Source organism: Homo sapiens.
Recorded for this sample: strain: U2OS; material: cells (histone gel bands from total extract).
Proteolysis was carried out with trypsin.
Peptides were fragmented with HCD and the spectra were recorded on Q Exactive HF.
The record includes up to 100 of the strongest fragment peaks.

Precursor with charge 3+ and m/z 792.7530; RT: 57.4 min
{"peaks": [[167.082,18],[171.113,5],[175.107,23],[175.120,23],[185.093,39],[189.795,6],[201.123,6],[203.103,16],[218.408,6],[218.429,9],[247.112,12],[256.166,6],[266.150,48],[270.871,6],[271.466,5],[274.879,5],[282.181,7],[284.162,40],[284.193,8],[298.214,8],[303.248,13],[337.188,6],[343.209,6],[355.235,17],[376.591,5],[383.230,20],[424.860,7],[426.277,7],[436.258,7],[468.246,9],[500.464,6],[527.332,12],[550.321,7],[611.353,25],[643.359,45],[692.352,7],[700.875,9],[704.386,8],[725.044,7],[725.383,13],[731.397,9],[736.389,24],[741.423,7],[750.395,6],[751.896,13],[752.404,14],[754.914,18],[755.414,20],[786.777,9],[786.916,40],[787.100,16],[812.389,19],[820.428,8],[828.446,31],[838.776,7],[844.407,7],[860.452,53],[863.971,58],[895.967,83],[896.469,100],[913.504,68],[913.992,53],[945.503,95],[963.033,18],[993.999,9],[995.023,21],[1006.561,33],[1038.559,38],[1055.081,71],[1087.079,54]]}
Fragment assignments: y1 175.120, y4 527.332, y6 731.397, y9^2+ 550.321, y11^2+ 643.359, y12^2+ 700.875, y13^2+ 736.389, y14^2+ 786.916, y15^2+ 860.452, y16^2+ 895.967, y17^2+ 945.503, y18^2+ 995.023, y19^2+ 1038.559, y20^2+ 1087.079, b2 203.103, y12-NH3^2+ 692.352, y14-CH4SO^2+ 754.914, y15-CH4SO^2+ 828.446, y16-CH4SO^2+ 863.971, y17-CH4SO^2+ 913.504, y18-CH4SO^2+ 963.033, y19-CH4SO^2+ 1006.561, y20-CH4SO^2+ 1055.081, b2-H2O 185.093, b5-H2O 468.246, a2 175.107, int. PSV-H2O 266.150, int. PSV 284.162, int. PSVV 383.230, y14-CH4SO^2+ 13C 755.414, y16^2+ 13C 896.469
Peptide matches: {"TTPSVVAFTADGERLVGM[+15.9949]PAK[+56.0262]R via the M+1 peak": "90%"}
Chemical formula: C103H171N29O33S; Calculated mass: 2374.2315 Da; Explained intensity: 74%; Bonds covered: 14 of 21; Protein's organism: Homo sapiens; Precursor neutral mass: 2375.237 Da (M+1 peak); Stretches of unproven order: G12-E13, R14-V16, G17-M18, P19-K21